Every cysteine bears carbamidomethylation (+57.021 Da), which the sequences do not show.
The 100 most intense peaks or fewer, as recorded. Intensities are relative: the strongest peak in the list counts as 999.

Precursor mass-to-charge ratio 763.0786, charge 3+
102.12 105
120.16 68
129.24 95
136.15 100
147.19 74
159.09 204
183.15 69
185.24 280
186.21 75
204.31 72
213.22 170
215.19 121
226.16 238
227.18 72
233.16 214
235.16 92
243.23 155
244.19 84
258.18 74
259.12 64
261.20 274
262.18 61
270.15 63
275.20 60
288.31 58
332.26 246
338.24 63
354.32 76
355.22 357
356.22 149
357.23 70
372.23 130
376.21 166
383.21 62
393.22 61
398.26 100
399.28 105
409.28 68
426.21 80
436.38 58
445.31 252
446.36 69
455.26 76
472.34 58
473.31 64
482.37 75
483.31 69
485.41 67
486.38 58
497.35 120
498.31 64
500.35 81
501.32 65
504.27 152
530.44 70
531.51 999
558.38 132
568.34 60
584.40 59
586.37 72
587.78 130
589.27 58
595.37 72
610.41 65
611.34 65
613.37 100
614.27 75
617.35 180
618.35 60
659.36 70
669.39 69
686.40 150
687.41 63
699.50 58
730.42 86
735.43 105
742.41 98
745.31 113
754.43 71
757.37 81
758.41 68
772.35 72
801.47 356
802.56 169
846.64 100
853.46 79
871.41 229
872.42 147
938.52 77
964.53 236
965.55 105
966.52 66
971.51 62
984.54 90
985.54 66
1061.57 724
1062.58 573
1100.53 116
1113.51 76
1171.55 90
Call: VLWTLEELELPYDQILAGGK
Confidence: 99%
Formula: C107H167N23O32; Calculated mass: 2286.2148 Da; Mass error: -0.3 ppm; Explained intensity: 54%; Cleavages seen: 17 of 19; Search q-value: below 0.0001; Neutral mass: 2286.214 Da; Stretches of unproven order: V1-L2
What each peak is: 147.19 is y1, 261.20 is y3, 332.26 is y4, 445.31 is y5, 558.38 is y6, 686.40 is y7, 801.47 is y8, 964.53 is y9, 1061.57 is y10, 531.51 is y10(2+), 587.78 is y11(2+), 213.22 is b2, 399.28 is b3, 500.35 is b4, 613.37 is b5, 742.41 is b6, 871.41 is b7, 984.54 is b8, 1113.51 is b9, 243.23 is y3-H2O, 669.39 is y7-NH3, 482.37 is b4-H2O, 595.37 is b5-H2O, 853.46 is b7-H2O, 185.24 is a2, 472.34 is a4, 757.37 is parent-H2O(3+), 136.15 is imm Y, 159.09 is imm W, 446.36 is y5 iso1, 687.41 is y7 iso1, 802.56 is y8 iso1, 872.42 is b7 iso1, 965.55 is y9 iso1, 985.54 is b8 iso1, 1062.58 is y10 iso1

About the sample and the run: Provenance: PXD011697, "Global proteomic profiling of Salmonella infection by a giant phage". Taxon: Salmonella phage SPN3US. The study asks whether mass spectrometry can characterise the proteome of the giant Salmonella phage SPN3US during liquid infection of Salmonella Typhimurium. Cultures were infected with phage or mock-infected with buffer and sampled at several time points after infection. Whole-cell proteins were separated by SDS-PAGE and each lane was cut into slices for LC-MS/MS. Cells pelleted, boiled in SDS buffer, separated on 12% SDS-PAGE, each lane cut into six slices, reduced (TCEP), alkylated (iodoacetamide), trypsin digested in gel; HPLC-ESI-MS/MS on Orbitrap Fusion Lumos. Experimental condition: material: cells; medium: M9CA medium with glucose. Enzymatic digestion was performed using trypsin. MS instrument: Orbitrap Fusion Lumos. The fragment scans are low resolution (about ±0.5 m/z).